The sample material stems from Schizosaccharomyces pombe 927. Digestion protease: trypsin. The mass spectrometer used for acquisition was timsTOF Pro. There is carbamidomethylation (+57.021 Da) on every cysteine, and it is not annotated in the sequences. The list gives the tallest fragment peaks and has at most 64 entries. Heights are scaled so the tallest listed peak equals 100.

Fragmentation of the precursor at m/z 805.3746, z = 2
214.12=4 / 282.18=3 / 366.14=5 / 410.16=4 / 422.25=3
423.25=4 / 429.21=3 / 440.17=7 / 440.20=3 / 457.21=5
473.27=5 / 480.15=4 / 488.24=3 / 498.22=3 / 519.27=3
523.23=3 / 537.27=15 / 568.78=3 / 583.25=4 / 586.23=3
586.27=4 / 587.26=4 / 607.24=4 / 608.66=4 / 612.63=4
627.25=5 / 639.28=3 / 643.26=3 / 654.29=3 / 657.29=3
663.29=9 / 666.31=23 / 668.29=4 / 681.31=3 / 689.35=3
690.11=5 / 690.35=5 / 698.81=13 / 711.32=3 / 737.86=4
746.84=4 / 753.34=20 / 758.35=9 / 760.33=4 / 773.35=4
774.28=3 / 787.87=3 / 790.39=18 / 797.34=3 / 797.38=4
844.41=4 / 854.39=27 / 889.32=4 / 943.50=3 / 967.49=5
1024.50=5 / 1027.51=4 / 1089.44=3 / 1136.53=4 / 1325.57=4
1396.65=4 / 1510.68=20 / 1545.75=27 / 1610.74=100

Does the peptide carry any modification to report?
Yes - oxidation on M13.

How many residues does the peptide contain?
15 residues.

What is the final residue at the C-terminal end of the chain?
Lysine, symbol K.

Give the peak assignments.
y3 = 422.25, y4 = 537.27, y5 = 666.31, y6 = 753.34, y7 = 854.39, y8 = 967.49, y9 = 1024.50, y12 = 1325.57, y12++ = 663.29, y13++ = 698.81, y14 = 1510.68, b2 = 214.12, b5 = 457.21, b7 = 643.26, y4-CH4SO = 473.27, y6-CH4SO = 689.35, y7-CH4SO = 790.39, y10-NH3 = 1136.53, y12-H2O++ = 654.29, y14-H2O++ = 746.84, b5-NH3 = 440.17, a5 = 429.21

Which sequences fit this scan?
VNAGDEGITSEDM[Oxidation]KK [very strong]

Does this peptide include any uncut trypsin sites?
Total missed: 1 (after K14).

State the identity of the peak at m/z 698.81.
What appears at m/z 698.81 is y13++, namely the last 13 residues (AGDEGITSEDMKK), charge 2+.